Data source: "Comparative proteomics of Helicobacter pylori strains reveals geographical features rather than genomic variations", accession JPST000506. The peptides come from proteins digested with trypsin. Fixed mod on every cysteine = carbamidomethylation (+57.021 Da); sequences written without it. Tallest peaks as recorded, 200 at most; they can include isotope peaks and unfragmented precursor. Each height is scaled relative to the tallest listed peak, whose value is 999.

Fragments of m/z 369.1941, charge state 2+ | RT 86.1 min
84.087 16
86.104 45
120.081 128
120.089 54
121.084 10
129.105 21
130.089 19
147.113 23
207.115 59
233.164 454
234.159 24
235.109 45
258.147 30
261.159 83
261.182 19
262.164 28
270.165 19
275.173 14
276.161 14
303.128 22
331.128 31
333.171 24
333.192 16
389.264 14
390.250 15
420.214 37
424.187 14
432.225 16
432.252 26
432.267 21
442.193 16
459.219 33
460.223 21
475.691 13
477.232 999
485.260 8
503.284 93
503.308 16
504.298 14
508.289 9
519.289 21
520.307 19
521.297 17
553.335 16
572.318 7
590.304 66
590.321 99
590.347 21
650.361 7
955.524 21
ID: FIGSGEK [99%]
Mods: none; Share of listed intensity explained: 71%; Bonds covered: 6 of 6; Protein's organism: Helicobacter pylori
Peak labels: 147.113 [y1+], 276.161 [y2+], 333.171 [y3+], 420.214 [y4+], 477.232 [y5+], 590.321 [y6+], 261.159 [b2+], 130.089 [y1-NH3+], 258.147 [y2-H2O+], 459.219 [y5-H2O+], 233.164 [a2+], 331.128 [int. GSGE], 120.081 [immonium F], 121.084 [immonium F isotope], 262.164 [b2+ isotope], 460.223 [y5-H2O+ isotope]